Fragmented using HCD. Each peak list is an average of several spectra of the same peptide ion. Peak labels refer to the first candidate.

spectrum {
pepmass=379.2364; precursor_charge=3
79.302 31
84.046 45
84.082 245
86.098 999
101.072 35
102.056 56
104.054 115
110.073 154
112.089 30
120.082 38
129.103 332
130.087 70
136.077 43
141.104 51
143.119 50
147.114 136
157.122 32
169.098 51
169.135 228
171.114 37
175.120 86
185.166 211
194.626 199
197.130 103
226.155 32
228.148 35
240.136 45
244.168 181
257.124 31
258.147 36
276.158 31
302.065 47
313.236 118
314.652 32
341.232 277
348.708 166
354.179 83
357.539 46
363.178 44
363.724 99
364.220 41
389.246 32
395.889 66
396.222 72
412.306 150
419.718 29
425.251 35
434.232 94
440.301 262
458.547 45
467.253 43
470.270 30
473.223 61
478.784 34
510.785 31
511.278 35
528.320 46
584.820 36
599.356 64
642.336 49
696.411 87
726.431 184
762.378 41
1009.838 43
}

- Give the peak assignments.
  {"147.114": "y1 +K", "244.168": "y2 +P", "528.320": "y5 +ANV", "599.356": "y6 +A", "696.411": "y7 +P", "348.708": "y7(2+)", "228.148": "b2 +RA", "341.232": "b3 +I", "440.301": "b4 +V", "129.103": "y1-18", "130.087": "y1-17", "226.155": "y2-18", "313.236": "a3", "412.306": "a4", "240.136": "PAA internal", "257.124": "AAN internal", "354.179": "PAAN internal", "84.082": "immonium K-17", "86.098": "immonium L/I", "112.089": "immonium R-17"}

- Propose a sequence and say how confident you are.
  RAIVPAANVPK [99%]

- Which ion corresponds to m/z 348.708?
  m/z 348.708: y7(2+), the last 7 residues (PAANVPK), charge 2+.

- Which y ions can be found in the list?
  y1, y2, y5, y6 and y7.

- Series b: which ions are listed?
  b2, b3 and b4.